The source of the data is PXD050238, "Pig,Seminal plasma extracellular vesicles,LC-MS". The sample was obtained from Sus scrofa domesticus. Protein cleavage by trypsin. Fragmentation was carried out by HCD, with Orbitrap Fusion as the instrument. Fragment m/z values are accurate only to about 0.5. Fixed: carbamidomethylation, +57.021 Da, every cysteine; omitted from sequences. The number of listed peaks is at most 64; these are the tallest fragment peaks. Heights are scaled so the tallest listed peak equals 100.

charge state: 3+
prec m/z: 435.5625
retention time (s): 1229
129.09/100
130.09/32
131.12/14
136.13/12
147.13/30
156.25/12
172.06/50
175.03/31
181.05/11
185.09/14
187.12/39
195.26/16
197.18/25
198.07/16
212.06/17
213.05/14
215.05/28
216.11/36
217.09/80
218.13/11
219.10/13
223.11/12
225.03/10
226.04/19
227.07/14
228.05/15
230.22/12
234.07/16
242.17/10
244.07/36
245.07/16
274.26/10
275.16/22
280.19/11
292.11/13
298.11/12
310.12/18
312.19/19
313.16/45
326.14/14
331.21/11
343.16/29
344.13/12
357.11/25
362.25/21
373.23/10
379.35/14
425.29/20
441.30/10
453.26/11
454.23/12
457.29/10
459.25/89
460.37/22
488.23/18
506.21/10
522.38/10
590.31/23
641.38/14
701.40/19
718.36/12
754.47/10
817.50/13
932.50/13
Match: MLQDVQMPSKK
ID confidence: 99%
Runners-up: n/a
PTMs: none
Formula: C55H97N15O17S2
Bond coverage: 8 of 10
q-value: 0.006
Neutral mass: 1303.666 Da
Assignments:
129.09	y(1)-H2O
147.13	y(1)
187.12	b(3)(2+)
217.09	a(2)
230.22	y(4)(2+)
275.16	y(2)
362.25	y(3)
373.23	b(3)
441.30	y(4)-H2O
459.25	y(4)
460.37	y(4)+i
488.23	b(4)
590.31	y(5)
701.40	y(6)-NH3
718.36	y(6)
817.50	y(7)
932.50	y(8)